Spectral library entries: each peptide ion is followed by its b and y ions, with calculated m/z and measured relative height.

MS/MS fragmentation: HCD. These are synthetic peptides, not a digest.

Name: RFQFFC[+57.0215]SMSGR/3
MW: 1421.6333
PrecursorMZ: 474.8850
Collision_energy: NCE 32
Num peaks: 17
175.119 22 y1
216.621 5 b3 2+
232.140 7 y2
290.156 2 b4 2+
304.177 8 b2
319.172 38 y3
349.141 3 y6 2+
363.690 1 b5 2+
432.235 59 b3
450.213 31 y4
537.245 86 y5
579.304 100 b4
697.276 62 y6
726.372 33 b5
844.344 7 y7
886.403 3 b6
973.435 4 b7

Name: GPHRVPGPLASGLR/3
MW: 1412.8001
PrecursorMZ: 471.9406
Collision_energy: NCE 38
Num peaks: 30
155.081 21 b2
175.119 40 y1
224.624 18 b4 2+
252.150 2 y5 2+
274.159 19 b5 2+
288.203 4 y2
292.140 5 b3
308.692 12 y6 2+
322.685 14 b6 2+
345.224 12 y3
351.196 21 b7 2+
357.219 11 y7 2+
385.730 13 y8 2+
399.722 15 b8 2+
432.257 49 y4
434.256 2 y9 2+
448.242 35 b4
456.264 6 b9 2+
491.783 2 b10 2+
503.294 100 y5
547.310 40 b5
561.841 21 y11 2+
616.378 52 y6
630.370 55 y12 2+
644.363 7 b6
701.384 61 b7
713.430 20 y7
770.452 26 y8
867.505 22 y9
966.573 4 y10

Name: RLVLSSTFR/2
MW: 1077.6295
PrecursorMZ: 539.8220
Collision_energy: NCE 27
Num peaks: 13
175.119 100 y1
270.192 7 b2
322.187 7 y2
369.261 9 b3
482.345 14 b4
569.377 13 b5
597.299 13 y5
656.409 13 b6
710.383 18 y6
757.457 46 b7
809.452 27 y7
904.525 57 b8
922.536 71 y8

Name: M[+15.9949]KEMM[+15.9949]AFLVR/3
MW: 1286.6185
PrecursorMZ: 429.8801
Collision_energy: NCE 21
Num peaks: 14
175.119 8 y1
194.139 1 y3 2+
267.674 8 y4 2+
274.187 12 y2
342.132 10 b5 2+
377.650 13 b6 2+
387.271 27 y3
405.180 2 b3
534.340 100 y4
570.799 2 y9 2+
605.377 22 y5
683.256 14 b5
754.293 9 b6
901.362 2 b7

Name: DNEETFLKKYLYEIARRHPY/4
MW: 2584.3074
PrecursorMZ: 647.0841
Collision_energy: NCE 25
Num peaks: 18
182.081 34 y1
230.077 28 b2
279.134 2 y2
359.120 8 b3
456.762 4 y7 2+
521.283 2 y8 2+
536.960 9 y12 3+
579.658 3 y13 3+
602.815 20 y9 2+
617.353 3 y14 3+
659.357 23 y10 2+
666.375 9 y15 3+
700.058 34 y16 3+
740.888 17 y11 2+
743.072 62 y17 3+
786.086 100 y18 3+
804.936 11 y12 2+
824.101 5 y19 3+

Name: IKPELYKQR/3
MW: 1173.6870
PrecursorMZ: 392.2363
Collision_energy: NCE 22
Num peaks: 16
175.119 1 y1
216.140 1 y3 2+
242.186 4 b2
297.672 1 y4 2+
303.178 1 y2
354.214 2 y5 2+
418.735 1 y6 2+
431.272 1 y3
467.261 100 y7 2+
531.309 11 y8 2+
581.366 1 b5
594.336 2 y4
707.420 3 y5
744.429 1 b6
836.462 1 y6
933.515 1 y7

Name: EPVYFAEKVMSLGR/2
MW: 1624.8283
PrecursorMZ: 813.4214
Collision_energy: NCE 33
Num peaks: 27
175.119 14 y1
227.103 11 b2
232.140 8 y2
326.171 10 b3
345.224 6 y3
395.734 2 y7 2+
432.257 16 y4
460.255 1 y8 2+
489.234 9 b4
495.774 6 y9 2+
563.297 34 y5
569.308 18 y10 2+
636.303 5 b5
650.840 35 y11 2+
662.365 40 y6
700.374 9 y12 2+
707.340 4 b6
748.900 21 y13 2+
790.460 48 y7
919.503 52 y8
964.477 1 b8
990.540 100 y9
1063.546 3 b9
1137.609 81 y10
1194.586 1 b10
1300.672 52 y11
1399.740 15 y12

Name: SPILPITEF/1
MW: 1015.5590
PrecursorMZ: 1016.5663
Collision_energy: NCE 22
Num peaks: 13
185.092 1 b2
298.176 9 b3
396.177 3 y3
411.260 17 b4
508.313 4 b5
509.261 1 y4
606.313 100 y5
621.397 20 b6
719.397 18 y6
722.445 12 b7
832.482 1 y7
851.487 24 b8
929.534 1 y8